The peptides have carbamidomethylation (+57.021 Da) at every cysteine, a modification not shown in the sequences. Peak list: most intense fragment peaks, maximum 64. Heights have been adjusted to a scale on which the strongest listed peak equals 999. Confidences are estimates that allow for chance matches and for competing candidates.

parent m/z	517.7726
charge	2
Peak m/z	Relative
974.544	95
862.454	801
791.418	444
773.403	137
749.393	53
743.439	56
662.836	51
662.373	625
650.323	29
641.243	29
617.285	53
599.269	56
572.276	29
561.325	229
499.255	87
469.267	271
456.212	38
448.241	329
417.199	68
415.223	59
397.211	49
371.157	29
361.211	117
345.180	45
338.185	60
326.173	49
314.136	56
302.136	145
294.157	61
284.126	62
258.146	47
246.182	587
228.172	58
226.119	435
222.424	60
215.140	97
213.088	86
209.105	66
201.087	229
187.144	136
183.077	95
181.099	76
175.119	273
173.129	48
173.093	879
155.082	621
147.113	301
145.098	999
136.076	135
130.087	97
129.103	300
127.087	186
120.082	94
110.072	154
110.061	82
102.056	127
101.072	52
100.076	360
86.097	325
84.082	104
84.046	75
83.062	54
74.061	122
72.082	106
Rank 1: ATAETLSDVK (confident, 99%)
Matched intensity: 75% | Protein: PRO22 (pro22, A0A8S8ZZ05) | Neutral mass: 1033.531 Da | Order not shown by the fragments: A1-T2
Assignments: y1 = 147.11, y2 = 246.18, y3 = 361.21, y4 = 448.24, y5 = 561.33, y6 = 662.37, y7 = 791.42, y8 = 862.45, b2 = 173.09, y1-18 = 129.10, y1-17 = 130.09, y2-18 = 228.17, y7-18 = 773.40, b2-18 = 155.08, b3-18 = 226.12, b5-18 = 456.21, a2 = 145.10, int. AE-18 = 183.08, int. TL-28 = 187.14, int. AE = 201.09, int. TL = 215.14, int. TAE-18 = 284.13, int. TAE = 302.14, int. AETL = 415.22, int. TLSD = 417.20, imm V = 72.08, imm T = 74.06, imm E-18 = 84.05, imm K-17 = 84.08, imm L/I = 86.10, imm E = 102.06

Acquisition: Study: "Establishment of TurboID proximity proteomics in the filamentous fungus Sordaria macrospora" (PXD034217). Sampled organism(s): Sordaria macrospora. Sample details: material: mycelium; medium: Sordaria Westergaard's medium with 50 nM biotin and 40 mg/L arginine; time: 4 days growth; treatment: biotin boost 10 µM, 30 min; extract: biotin affinity purification (Strep-Tactin). Proteins were subjected to digestion with trypsin. Instrument: Q Exactive HF. The peak lists were processed by MaxQuant, which moves fragments of known charge to their 1+ m/z.